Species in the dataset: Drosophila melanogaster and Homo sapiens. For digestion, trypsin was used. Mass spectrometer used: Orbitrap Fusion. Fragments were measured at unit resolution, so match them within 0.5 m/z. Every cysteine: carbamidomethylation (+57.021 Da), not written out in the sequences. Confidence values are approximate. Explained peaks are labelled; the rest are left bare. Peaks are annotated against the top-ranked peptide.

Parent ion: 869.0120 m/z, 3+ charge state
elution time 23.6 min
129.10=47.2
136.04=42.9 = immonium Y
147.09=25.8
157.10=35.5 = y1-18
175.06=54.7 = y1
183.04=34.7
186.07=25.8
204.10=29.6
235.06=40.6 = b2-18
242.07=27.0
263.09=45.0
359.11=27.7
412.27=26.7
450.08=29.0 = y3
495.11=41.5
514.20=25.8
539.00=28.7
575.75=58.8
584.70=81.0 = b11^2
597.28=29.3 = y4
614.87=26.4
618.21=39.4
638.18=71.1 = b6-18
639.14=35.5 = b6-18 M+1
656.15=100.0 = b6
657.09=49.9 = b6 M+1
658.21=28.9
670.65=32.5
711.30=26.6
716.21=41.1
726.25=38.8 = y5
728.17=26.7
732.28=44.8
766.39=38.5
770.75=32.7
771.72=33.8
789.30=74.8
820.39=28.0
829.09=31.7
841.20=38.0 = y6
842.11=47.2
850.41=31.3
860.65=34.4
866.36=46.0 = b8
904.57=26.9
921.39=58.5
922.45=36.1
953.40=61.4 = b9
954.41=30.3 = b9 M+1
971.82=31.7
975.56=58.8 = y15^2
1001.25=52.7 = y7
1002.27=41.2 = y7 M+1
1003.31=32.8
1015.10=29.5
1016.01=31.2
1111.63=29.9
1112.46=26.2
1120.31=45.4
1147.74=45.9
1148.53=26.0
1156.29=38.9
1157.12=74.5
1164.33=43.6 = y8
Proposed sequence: HDGCSVPISNTLCYCDEFCDR - 99%
PTMs: only the fixed ones
Molecular formula: C105H157N31O39S4
Bonds covered: 11 of 20
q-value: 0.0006
Taxon: Drosophila melanogaster